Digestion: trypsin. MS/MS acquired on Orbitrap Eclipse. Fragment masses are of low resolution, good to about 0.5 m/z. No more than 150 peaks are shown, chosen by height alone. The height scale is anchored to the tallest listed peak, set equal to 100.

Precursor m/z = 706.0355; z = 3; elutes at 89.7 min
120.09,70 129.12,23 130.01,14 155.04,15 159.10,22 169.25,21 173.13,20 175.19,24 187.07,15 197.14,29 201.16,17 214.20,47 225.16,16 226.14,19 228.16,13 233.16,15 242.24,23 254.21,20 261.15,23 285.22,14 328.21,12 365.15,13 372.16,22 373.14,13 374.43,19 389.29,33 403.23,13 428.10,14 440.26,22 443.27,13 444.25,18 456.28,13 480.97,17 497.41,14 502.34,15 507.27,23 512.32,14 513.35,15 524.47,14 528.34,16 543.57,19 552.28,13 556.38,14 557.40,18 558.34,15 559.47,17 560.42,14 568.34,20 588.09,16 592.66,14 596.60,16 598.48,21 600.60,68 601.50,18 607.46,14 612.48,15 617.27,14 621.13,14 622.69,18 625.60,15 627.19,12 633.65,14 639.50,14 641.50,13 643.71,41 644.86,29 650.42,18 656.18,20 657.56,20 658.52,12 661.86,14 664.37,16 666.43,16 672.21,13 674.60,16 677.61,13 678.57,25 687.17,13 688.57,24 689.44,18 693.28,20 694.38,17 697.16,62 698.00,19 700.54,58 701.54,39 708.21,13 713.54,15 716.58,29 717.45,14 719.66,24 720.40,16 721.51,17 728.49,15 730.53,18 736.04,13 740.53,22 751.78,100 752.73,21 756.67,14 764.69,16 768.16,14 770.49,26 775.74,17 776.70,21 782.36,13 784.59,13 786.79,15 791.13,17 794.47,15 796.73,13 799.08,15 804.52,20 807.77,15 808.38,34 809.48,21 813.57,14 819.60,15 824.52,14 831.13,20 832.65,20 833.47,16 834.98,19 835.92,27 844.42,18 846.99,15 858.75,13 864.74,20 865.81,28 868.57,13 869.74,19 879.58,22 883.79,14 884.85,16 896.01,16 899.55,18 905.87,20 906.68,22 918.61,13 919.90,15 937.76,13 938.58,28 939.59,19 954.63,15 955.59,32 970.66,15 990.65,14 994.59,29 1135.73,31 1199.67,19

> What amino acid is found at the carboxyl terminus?
The residue is arginine (R).

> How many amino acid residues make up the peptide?
It contains 18 residues.

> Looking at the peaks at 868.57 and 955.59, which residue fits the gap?
They sit 87.02 apart, and that matches serine (S) (residue mass 87.03).

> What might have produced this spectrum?
QLFLITNSPFSFVDKGM(+15.99)R (prob. 0.99)

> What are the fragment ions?
- y1, 175.19
- y4, 507.27
- y6, 721.51
- y7, 868.57
- y8, 955.59
- y10, 1199.67
- y10++, 600.60
- y11++, 643.71
- y13++, 751.78
- y14++, 808.38
- y15++, 864.74
- y17++, 994.59
- b2, 242.24
- b3, 389.29
- b4, 502.34
- b6, 716.58
- b15++, 869.74
- a2, 214.20
- Imm-F, 120.09
- b6 iso1, 717.45

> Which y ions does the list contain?
y1, y4, y6, y7, y8, y10, y11, y13, y14, y15 and y17.

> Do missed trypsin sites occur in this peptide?
Yes: after K15 (1 in all).

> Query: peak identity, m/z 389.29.
Identity of m/z 389.29: b3 - the first 3 residues (QLF), charge 1+.

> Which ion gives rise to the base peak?
The peak at m/z 751.78 belongs to y13++, i.e. the last 13 residues (TNSPFSFVDKGMR), charge 2+.